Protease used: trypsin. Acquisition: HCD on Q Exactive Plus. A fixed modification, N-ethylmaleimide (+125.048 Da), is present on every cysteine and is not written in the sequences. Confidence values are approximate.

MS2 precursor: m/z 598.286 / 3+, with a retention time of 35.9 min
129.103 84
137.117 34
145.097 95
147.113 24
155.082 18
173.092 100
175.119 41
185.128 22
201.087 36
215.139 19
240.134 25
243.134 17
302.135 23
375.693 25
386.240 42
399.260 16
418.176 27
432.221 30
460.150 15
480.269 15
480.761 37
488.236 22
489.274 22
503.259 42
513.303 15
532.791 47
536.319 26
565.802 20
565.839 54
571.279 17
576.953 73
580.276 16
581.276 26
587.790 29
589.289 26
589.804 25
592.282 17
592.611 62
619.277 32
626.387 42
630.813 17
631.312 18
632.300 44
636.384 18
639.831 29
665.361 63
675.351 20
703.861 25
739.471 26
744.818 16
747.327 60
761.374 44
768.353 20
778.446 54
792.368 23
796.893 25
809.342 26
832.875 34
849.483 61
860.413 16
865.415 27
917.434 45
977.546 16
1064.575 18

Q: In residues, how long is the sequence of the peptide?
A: It has 16 residues.

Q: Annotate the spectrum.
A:
| m/z | ion |
|---|---|
| 175.12 | y1 +R |
| 432.22 | y4 +AAD |
| 503.26 | y5 +A |
| 632.30 | y6 +E |
| 747.33 | y7 +D |
| 860.41 | y8 +L |
| 917.43 | y9 +G |
| 587.79 | y11(2+) +EK |
| 768.35 | y14(2+) +M[Oxidation]VD |
| 832.88 | y15(2+) +E |
| 619.28 | b5 |
| 581.28 | b10(2+) |
| 240.13 | b2-18 |
| 576.95 | p-64(3+) |
| 592.28 | p-18(3+) |
| 592.61 | p-17(3+) |

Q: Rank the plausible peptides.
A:
1. KEM[Oxidation]VDEKGLDEAAADR | secure, 99%

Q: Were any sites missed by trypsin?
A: 2; cleavage was missed after K1 and K7.

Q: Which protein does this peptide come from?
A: histidine--tRNA ligase (HisRS, Q8IQX8), residues 296 to 311.

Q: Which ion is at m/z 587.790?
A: m/z 587.790 is identified as y11(2+), representing the last 11 residues (EKGLDEAAADR), charge 2+.

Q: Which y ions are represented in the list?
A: y1, y4, y5, y6, y7, y8, y9, y11, y14 and y15.